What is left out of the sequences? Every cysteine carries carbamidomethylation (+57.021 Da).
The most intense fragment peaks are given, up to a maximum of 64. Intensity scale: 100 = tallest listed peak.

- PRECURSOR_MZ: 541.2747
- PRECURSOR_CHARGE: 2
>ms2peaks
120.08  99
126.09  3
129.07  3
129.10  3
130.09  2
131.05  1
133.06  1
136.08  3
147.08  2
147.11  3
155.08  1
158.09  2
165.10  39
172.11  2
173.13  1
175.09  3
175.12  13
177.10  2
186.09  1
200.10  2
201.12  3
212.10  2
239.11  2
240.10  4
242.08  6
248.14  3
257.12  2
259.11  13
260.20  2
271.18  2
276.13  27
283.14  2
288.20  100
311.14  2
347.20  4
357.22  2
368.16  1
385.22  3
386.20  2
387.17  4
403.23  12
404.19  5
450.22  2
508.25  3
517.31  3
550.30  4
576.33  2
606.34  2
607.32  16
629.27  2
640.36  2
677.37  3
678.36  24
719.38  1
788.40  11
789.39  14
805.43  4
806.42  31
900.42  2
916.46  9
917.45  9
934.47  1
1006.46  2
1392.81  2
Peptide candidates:
1. FQQAGFN[Deamidated]LR	99%
Modified residues: deamidation on N7; Mass error: -0.4 ppm; Bonds covered: 8 of 8; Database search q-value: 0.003; Species: Homo sapiens; Measured neutral mass: 1080.535 Da; Residues whose order the peaks leave open: none
Assignments:
120.08: immonium F
129.07: int. AG
158.09: y1-NH3
172.11: int. QA-CO
175.12: y1
200.10: int. QA
248.14: a2
257.12: int. QQ
259.11: b2-NH3
271.18: y2-NH3
276.13: b2
288.20: y2
385.22: y3-H2O
386.20: y3-NH3
387.17: b3-NH3
403.23: y3
404.19: b3
550.30: y4
607.32: y5
678.36: y6
789.39: y7-NH3
806.42: y7
917.45: y8-NH3
934.47: y8

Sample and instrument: The biological source of the sample is Homo sapiens. Conditions of this sample: strain: HEK293T; material: cell lysate pulldown; extract: neutravidin affinity pulldown. Proteolysis: trypsin. MS/MS acquired on Orbitrap Exploris 480. The peak lists were processed by MaxQuant, which moves fragments of known charge to their 1+ m/z.